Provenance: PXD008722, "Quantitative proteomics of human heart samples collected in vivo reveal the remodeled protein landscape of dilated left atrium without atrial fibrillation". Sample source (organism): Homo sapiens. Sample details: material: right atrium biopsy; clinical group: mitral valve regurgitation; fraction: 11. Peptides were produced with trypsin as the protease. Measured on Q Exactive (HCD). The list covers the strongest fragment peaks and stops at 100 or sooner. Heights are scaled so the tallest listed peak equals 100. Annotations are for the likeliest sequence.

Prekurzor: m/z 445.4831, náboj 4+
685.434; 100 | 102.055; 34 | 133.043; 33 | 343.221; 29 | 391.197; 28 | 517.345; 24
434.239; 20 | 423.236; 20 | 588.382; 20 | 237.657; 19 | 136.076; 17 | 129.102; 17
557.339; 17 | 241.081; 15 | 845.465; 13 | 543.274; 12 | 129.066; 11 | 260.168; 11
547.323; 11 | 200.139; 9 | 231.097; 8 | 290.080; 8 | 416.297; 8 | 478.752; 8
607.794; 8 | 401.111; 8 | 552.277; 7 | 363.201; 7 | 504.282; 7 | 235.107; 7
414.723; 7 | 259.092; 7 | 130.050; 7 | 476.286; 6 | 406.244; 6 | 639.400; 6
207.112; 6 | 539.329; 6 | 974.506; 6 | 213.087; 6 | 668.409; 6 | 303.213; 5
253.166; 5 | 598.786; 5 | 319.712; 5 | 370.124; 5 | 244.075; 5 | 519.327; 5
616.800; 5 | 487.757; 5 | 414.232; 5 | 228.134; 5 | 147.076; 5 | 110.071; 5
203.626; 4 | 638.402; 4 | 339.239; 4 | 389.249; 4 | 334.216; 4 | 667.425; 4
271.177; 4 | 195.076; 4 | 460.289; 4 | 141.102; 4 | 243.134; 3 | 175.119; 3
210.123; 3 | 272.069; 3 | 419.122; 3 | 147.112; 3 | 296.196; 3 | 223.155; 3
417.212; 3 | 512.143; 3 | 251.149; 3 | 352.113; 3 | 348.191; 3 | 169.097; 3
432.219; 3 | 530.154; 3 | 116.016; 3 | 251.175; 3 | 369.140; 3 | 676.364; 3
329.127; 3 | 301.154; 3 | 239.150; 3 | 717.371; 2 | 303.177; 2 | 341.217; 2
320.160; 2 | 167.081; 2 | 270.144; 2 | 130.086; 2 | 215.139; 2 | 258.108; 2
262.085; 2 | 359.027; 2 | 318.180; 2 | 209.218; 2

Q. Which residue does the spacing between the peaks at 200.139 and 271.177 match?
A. Difference 71.038, in line with alanine (A) (residue mass 71.037).

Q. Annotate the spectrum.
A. 102.055: imm. E | 129.102: y1-H2O | 130.086: y1-NH3 | 133.043: imm. C(cam) | 136.076: imm. Y | 141.102: int. PA-CO | 147.112: y1 | 169.097: int. PA | 200.139: b2 | 207.112: int. AY-CO | 215.139: int. TL | 231.097: int. EE-CO | 235.107: int. AY | 241.081: int. EE-H2O | 243.134: int. LE | 253.166: b3-H2O | 259.092: int. EE | 262.085: int. EC(cam)-CO | 270.144: int. PAT | 271.177: b3 | 272.069: int. EC(cam)-H2O | 290.080: int. EC(cam) | 303.213: y2 | 329.127: int. C(cam)PA | 334.216: y6-H2O²⁺ | 343.221: y6²⁺ | 348.191: int. AYL | 363.201: int. KAY | 401.111: int. EEC(cam)-H2O | 406.244: a4 | 414.232: y7-H2O²⁺ | 414.723: y7-NH3²⁺ | 416.297: y3 | 417.212: b4-NH3 | 419.122: int. EEC(cam) | 423.236: y7²⁺ | 434.239: b4 | 476.286: int. KAYL | 478.752: y8-H2O²⁺ | 487.757: y8²⁺ | 517.345: y4 | 519.327: a5 | 539.329: int. PATLR | 543.274: y9-H2O²⁺ | 547.323: b5 | 552.277: y9²⁺ | 588.382: y5 | 607.794: y10-H2O²⁺ | 616.800: y10²⁺ | 667.425: y6-H2O | 668.409: y6-NH3 | 676.364: b6 | 685.434: y6 | 845.465: y7 | 974.506: y8

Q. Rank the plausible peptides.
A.
#1 AKAYLEEEC(cam)PATLRK (prob. 0.99)